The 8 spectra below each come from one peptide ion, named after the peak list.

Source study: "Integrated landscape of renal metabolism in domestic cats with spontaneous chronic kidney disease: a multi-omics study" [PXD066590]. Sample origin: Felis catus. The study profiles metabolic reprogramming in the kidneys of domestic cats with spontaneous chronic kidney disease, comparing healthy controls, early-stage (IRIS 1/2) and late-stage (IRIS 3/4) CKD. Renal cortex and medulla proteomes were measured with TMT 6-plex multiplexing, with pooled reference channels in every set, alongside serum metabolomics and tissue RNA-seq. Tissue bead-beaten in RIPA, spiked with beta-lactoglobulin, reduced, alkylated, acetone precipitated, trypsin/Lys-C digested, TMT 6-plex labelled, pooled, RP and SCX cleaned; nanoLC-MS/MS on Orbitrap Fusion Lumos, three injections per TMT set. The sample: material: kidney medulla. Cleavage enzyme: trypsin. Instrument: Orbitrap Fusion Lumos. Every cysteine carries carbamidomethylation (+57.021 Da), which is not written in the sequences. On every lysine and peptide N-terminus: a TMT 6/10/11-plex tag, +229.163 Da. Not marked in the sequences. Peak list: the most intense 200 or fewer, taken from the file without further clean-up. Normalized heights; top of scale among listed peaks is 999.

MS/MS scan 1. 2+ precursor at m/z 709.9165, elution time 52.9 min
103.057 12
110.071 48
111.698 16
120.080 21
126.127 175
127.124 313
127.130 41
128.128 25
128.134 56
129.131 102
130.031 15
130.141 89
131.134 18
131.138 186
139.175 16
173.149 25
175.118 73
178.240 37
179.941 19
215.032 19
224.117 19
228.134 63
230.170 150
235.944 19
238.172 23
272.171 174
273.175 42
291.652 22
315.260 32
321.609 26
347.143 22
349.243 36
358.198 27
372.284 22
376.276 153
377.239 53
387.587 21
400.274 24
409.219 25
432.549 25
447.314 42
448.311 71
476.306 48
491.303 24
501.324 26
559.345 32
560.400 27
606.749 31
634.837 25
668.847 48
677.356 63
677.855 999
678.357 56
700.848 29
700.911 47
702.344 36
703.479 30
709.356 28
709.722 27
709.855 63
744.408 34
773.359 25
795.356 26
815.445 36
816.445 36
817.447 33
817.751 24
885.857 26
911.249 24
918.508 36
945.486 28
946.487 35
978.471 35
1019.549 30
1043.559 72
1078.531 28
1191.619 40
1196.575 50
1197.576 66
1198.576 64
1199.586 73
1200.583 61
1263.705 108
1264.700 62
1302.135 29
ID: GITENALDK (90%)
Assignments: 376.276 = y1; 491.303 = y2; 918.508 = y6; 1019.549 = y7; 400.274 = b2; 501.324 = b3; 744.408 = b5; 815.445 = b6; 1043.559 = b8; 372.284 = a2; 700.911 = prec-H2O^2; 230.170 = whole tag; 126.127 = reporter; 127.124 = reporter; 127.130 = reporter; 128.128 = reporter; 128.134 = reporter; 129.131 = reporter; 130.141 = reporter; 131.134 = reporter; 131.138 = reporter; 816.445 = b6 isotope; 817.447 = b6 2nd isotope

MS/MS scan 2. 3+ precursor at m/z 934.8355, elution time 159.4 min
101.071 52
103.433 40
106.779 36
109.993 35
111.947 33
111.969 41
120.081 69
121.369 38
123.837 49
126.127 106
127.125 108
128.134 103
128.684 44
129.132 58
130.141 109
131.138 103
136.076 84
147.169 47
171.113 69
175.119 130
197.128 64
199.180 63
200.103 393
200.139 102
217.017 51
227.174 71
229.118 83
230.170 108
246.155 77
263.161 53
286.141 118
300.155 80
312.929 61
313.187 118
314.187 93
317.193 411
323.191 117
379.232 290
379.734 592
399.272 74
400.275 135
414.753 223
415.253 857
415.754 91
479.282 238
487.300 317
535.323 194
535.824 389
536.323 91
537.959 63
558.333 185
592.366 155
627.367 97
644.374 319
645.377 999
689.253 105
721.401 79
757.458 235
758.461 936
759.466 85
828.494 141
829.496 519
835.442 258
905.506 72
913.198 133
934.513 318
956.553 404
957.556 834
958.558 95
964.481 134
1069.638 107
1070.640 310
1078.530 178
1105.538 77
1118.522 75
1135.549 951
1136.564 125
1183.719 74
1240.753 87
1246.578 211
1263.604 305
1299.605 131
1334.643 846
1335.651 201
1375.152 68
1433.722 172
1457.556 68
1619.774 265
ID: AVSSAIAQLLGEVAQGNENYAGIAAR (99%)
Assignments: 175.119 = y1; 246.155 = y2; 317.193 = y3; 558.333 = y6; 721.401 = y7; 835.442 = y8; 964.481 = y9; 1078.530 = y10; 1135.549 = y11; 1263.604 = y12; 1334.643 = y13; 1433.722 = y14; 1619.774 = y16; 400.275 = b2; 645.377 = b5; 758.461 = b6; 829.496 = b7; 957.556 = b8; 1070.640 = b9; 1183.719 = b10; 1240.753 = b11; 1118.522 = y11-NH3; 1246.578 = y12-NH3; 627.367 = b5-H2O; 171.113 = int. LG; 199.180 = int. LL-CO; 200.103 = int. AQ; 227.174 = int. LL; 229.118 = int. EV; 286.141 = int. GEV; 300.155 = int. LGE; 313.187 = int. IAQ; 101.071 = Imm-Q; 136.076 = Imm-Y; 230.170 = whole tag; 126.127 = reporter; 127.125 = reporter; 128.134 = reporter; 129.132 = reporter; 130.141 = reporter; 131.138 = reporter; 759.466 = b6 isotope; 958.558 = b8 isotope; 1335.651 = y13 isotope

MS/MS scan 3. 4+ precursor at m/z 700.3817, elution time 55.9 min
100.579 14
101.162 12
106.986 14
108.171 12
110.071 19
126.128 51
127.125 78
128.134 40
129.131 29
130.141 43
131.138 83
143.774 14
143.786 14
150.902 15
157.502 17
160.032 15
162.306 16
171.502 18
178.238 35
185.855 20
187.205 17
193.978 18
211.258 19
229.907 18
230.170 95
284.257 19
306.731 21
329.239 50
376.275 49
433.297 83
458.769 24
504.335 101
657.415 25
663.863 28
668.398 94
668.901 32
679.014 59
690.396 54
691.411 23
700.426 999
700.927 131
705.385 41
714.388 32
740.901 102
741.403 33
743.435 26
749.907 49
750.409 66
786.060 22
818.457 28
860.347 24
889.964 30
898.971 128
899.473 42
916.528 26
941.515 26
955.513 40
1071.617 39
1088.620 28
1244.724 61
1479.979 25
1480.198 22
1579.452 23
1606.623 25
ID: LGASTSAVATHTTAPSGGLAGAGEAGK (90%)
Assignments: 376.275 = y1; 433.297 = y2; 504.335 = y3; 690.396 = y5; 818.457 = y7; 916.528 = b8; 1088.620 = b10; 663.863 = b12^2; 714.388 = b13^2; 749.907 = b14^2; 898.971 = b18^2; 955.513 = b19^2; 705.385 = b13-H2O^2; 740.901 = b14-H2O^2; 889.964 = b18-H2O^2; 110.071 = Imm-H; 230.170 = whole tag; 126.128 = reporter; 127.125 = reporter; 128.134 = reporter; 129.131 = reporter; 130.141 = reporter; 131.138 = reporter; 741.403 = b14-H2O^2 isotope; 750.409 = b14^2 isotope; 899.473 = b18^2 isotope

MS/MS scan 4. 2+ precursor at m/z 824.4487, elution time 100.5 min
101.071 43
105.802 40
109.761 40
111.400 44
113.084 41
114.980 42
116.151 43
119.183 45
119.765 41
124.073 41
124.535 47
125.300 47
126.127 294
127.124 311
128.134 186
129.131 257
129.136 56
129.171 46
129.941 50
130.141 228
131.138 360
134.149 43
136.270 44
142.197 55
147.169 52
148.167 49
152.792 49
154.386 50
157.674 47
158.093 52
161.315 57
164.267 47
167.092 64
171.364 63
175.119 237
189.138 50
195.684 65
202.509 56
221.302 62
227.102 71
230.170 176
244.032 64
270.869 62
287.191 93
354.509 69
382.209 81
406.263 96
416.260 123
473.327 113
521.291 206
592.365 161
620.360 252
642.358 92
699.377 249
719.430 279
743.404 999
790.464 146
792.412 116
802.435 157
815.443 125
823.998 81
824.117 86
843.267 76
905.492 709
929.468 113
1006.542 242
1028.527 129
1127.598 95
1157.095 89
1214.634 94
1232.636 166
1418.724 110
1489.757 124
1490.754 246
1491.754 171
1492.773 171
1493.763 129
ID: GFSVVADTPELQR (99%)
Assignments: 175.119 = y1; 416.260 = y3; 642.358 = y5; 743.404 = y6; 929.468 = y8; 1028.527 = y9; 1127.598 = y10; 1214.634 = y11; 287.191 = b1; 521.291 = b3; 620.360 = b4; 719.430 = b5; 790.464 = b6; 905.492 = b7; 1006.542 = b8; 1232.636 = b10; 158.093 = y1-NH3; 406.263 = a2; 592.365 = a4; 815.443 = prec-H2O^2; 227.102 = int. PE; 101.071 = Imm-Q; 230.170 = whole tag; 126.127 = reporter; 127.124 = reporter; 128.134 = reporter; 129.131 = reporter; 129.136 = reporter; 130.141 = reporter; 131.138 = reporter

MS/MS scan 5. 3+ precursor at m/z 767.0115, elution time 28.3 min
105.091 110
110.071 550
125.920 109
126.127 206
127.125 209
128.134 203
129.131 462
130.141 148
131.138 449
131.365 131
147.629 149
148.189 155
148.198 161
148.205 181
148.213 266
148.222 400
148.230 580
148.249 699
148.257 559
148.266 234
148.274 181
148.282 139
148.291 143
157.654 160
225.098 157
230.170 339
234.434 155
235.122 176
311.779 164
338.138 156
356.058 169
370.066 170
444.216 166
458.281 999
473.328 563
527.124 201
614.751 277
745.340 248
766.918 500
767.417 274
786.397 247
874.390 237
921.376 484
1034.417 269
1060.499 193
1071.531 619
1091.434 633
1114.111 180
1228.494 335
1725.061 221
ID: LDPCALGDHGCEHSCVSR (90%)
Assignments: 745.340 = y6; 874.390 = y7; 1034.417 = y8; 1091.434 = y9; 1228.494 = y10; 614.751 = y10^2; 921.376 = y16^2; 458.281 = b2; 786.397 = b5; 1071.531 = b8; 110.071 = Imm-H; 230.170 = whole tag; 126.127 = reporter; 127.125 = reporter; 128.134 = reporter; 129.131 = reporter; 130.141 = reporter; 131.138 = reporter

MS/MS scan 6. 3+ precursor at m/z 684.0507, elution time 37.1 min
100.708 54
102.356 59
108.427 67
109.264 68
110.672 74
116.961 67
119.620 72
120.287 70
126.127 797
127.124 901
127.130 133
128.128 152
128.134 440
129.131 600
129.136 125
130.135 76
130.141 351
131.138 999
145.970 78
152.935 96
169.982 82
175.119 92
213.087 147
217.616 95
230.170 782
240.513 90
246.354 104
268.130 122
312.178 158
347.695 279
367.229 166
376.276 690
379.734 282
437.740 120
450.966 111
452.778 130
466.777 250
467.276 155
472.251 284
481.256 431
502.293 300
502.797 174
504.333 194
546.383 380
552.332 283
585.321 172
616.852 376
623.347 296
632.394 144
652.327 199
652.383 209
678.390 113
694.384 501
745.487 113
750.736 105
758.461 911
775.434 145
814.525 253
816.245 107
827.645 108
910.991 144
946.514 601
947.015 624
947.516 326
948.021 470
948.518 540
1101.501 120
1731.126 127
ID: HQQAPTSLAEPDGLK (90%)
Assignments: 376.276 = y1; 546.383 = y3; 758.461 = y5; 379.734 = y5^2; 367.229 = b1; 623.347 = b3; 312.178 = b3^2; 694.384 = b4; 347.695 = b4^2; 437.740 = b6-H2O^2; 481.256 = b7-H2O^2; 230.170 = whole tag; 126.127 = reporter; 127.124 = reporter; 127.130 = reporter; 128.128 = reporter; 128.134 = reporter; 129.131 = reporter; 129.136 = reporter; 130.135 = reporter; 130.141 = reporter; 131.138 = reporter

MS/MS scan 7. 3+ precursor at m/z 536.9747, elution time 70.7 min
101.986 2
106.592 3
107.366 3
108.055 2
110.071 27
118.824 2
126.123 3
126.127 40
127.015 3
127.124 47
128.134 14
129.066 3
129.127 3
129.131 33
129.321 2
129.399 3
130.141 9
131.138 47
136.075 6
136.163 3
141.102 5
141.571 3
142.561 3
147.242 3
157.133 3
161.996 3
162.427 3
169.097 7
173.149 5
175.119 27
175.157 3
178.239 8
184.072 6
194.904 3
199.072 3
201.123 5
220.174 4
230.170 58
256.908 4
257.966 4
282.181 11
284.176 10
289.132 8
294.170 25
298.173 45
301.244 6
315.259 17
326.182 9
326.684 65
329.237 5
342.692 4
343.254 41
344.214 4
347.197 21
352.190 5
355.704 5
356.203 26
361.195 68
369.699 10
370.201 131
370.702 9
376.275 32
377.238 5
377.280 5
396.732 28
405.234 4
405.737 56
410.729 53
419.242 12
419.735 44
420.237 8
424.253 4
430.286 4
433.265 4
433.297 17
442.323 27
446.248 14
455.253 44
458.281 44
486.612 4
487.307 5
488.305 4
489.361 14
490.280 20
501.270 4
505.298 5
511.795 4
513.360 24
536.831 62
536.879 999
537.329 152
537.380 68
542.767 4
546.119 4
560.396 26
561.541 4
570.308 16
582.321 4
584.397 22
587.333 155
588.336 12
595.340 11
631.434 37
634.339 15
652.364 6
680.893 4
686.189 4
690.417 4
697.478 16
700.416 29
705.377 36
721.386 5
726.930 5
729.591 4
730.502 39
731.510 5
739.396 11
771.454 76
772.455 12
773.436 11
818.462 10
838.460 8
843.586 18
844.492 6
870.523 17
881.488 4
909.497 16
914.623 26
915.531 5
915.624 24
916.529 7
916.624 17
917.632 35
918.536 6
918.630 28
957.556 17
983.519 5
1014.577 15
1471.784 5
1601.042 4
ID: VEHGSVALPAIMR (99%)
Assignments: 175.119 = y1; 419.242 = y3; 490.280 = y4; 587.333 = y5; 294.170 = y5^2; 700.416 = y6; 771.454 = y7; 870.523 = y8; 957.556 = y9; 1014.577 = y10; 329.237 = b1; 458.281 = b2; 595.340 = b3; 298.173 = b3^2; 652.364 = b4; 326.684 = b4^2; 739.396 = b5; 370.201 = b5^2; 838.460 = b6; 419.735 = b6^2; 909.497 = b7; 455.253 = b7^2; 511.795 = b8^2; 289.132 = y2-NH3; 570.308 = y5-NH3; 721.386 = b5-H2O; 361.195 = b5-H2O^2; 410.729 = b6-H2O^2; 446.248 = b7-H2O^2; 301.244 = a1; 430.286 = a2; 141.102 = int. PA-CO; 169.097 = int. PA; 282.181 = int. ALP; 110.071 = Imm-H; 230.170 = whole tag; 126.123 = reporter; 126.127 = reporter; 127.124 = reporter; 128.134 = reporter; 129.127 = reporter; 129.131 = reporter; 130.141 = reporter; 131.138 = reporter; 370.702 = b5^2 isotope; 420.237 = b6^2 isotope; 588.336 = y5 isotope; 772.455 = y7 isotope

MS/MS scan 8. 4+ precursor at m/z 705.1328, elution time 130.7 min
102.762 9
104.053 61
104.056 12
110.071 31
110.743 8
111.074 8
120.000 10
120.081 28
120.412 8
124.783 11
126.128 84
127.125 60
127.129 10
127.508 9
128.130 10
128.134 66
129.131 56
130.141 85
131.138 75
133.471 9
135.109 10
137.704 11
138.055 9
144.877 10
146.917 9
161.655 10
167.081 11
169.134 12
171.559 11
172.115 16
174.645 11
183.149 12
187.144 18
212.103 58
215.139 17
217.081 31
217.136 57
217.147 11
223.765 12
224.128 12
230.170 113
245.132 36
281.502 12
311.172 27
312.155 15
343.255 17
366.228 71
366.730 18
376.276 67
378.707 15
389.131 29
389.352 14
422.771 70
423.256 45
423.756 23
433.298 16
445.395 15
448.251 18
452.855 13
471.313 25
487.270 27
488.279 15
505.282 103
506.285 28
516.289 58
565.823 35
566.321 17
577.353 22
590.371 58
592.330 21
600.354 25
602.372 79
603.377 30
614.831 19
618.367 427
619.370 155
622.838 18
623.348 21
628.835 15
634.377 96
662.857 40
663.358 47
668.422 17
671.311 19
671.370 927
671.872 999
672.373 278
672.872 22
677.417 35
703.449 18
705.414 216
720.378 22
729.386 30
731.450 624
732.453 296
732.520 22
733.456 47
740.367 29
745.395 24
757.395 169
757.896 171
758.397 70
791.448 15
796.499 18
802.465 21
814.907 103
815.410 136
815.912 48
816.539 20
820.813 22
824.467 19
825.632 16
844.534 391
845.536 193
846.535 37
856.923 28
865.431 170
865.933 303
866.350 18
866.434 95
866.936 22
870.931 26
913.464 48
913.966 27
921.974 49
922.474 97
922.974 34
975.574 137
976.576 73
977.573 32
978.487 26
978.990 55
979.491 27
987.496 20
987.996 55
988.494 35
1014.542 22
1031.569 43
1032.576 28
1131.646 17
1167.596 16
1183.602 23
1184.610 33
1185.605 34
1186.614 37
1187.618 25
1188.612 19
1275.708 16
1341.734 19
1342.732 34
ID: STSIIIMLTDGDPNVGESRPEK (99%)
Assignments: 376.276 = y1; 602.372 = y3; 423.256 = y5^2; 1031.569 = y7; 516.289 = y7^2; 565.823 = y8^2; 622.838 = y9^2; 1341.734 = y10; 671.370 = y10^2; 757.395 = y12^2; 814.907 = y13^2; 865.431 = y14^2; 921.974 = y15^2; 987.496 = y16^2; 505.282 = b3; 618.367 = b4; 731.450 = b5; 844.534 = b6; 975.574 = b7; 1014.542 = y7-NH3; 662.857 = y10-NH3^2; 856.923 = y14-NH3^2; 913.464 = y15-NH3^2; 978.487 = y16-H2O^2; 978.990 = y16-NH3^2; 487.270 = b3-H2O; 600.354 = b4-H2O; 590.371 = a4; 816.539 = a6; 187.144 = int. LT-CO; 212.103 = int. PN; 215.139 = int. LT; 217.081 = int. TD; 217.136 = int. IM-CO; 245.132 = int. IM; 311.172 = int. PNV; 389.131 = int. TDGD; 104.053 = Imm-M; 230.170 = whole tag; 126.128 = reporter; 127.125 = reporter; 127.129 = reporter; 128.130 = reporter; 128.134 = reporter; 129.131 = reporter; 130.141 = reporter; 131.138 = reporter; 423.756 = y5^2 isotope; 506.285 = b3 isotope; 566.321 = y8^2 isotope; 603.377 = y3 isotope; 619.370 = b4 isotope; 663.358 = y10-NH3^2 isotope; 671.872 = y10^2 isotope; 672.373 = y10^2 2nd isotope; 672.872 = y10^2 3rd isotope; 732.453 = b5 isotope; 733.456 = b5 2nd isotope; 757.896 = y12^2 isotope; 758.397 = y12^2 2nd isotope; 815.410 = y13^2 isotope; 815.912 = y13^2 2nd isotope; 845.536 = b6 isotope; 846.535 = b6 2nd isotope; 865.933 = y14^2 isotope; 866.434 = y14^2 2nd isotope; 866.936 = y14^2 3rd isotope; 913.966 = y15-NH3^2 isotope; 922.474 = y15^2 isotope; 922.974 = y15^2 2nd isotope; 976.576 = b7 isotope; 977.573 = b7 2nd isotope; 979.491 = y16-NH3^2 isotope; 1032.576 = y7 isotope